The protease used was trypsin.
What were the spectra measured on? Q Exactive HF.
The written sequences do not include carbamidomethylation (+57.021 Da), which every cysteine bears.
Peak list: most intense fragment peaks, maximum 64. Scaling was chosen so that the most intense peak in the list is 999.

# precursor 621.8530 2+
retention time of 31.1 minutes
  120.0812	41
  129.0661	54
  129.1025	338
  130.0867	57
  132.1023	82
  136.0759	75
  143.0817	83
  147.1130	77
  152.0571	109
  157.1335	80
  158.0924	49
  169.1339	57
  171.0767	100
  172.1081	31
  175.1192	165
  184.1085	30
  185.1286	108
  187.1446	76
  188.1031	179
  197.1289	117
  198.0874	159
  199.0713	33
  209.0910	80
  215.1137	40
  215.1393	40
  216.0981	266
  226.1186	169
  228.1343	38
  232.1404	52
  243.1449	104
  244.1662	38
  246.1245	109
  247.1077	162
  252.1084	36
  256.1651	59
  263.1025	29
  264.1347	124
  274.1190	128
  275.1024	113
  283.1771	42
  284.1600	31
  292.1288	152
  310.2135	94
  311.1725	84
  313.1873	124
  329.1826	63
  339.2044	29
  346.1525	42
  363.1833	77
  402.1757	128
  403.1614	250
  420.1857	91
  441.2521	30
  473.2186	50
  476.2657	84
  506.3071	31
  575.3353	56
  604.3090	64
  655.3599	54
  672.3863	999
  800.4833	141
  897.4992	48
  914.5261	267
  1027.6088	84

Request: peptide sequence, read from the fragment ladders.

Precursor m/z 621.8530, charge 2+, neutral mass 1241.691 Da.

y ions in order from the C-terminus, measured from water plus a proton (19.018):
y1 175.1192: +156.1014 = R
y2 232.1404: +57.0212 = G
y3 363.1833: +131.0429 = M
y4 476.2657: +113.0824 = L/I
y5 575.3353: +99.0696 = V
y6 672.3863: +97.0510 = P
y7 800.4833: +128.0970 = K
y8 914.5261: +114.0428 = N
y9 1027.6088: +113.0827 = L/I
Spacing between the final y ion and MH+: 215.09 = possibly N + T, or Q + S (order not shown)

We read the b series from the N-terminus, starting from a proton (1.007):
b2 216.0981: +215.0908 = possibly N + T, or Q + S (order not shown)
b3 329.1826: +113.0845 = L/I

Putting the steps together: (215.0908 Da)LNKPVLMGR. This is not a full sequence. L stands for leucine or isoleucine, which have the same mass.

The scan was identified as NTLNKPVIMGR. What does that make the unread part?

215.0908: NT, 215.091 by calculation
Its calculated mass is 1241.691 Da, and the precursor gives 1241.691.

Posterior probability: 99%
Marked peaks:
- 158.0924: y1-NH3
- 169.1339: int. PV-CO
- 175.1192: y1
- 187.1446: int. TL-CO
- 188.1031: a2
- 197.1289: int. PV
- 198.0874: b2-H2O
- 199.0713: b2-NH3
- 215.1137: y2-NH3
- 215.1393: int. TL
- 216.0981: b2
- 228.1343: int. LN
- 232.1404: y2
- 243.1449: int. NK
- 310.2135: int. PVI
- 311.1725: b3-H2O
- 329.1826: b3
- 346.1525: y3-NH3
- 363.1833: y3
- 441.2521: int. PVIM
- 476.2657: y4
- 575.3353: y5
- 655.3599: y6-NH3
- 672.3863: y6
- 800.4833: y7
- 897.4992: y8-NH3
- 914.5261: y8
- 1027.6088: y9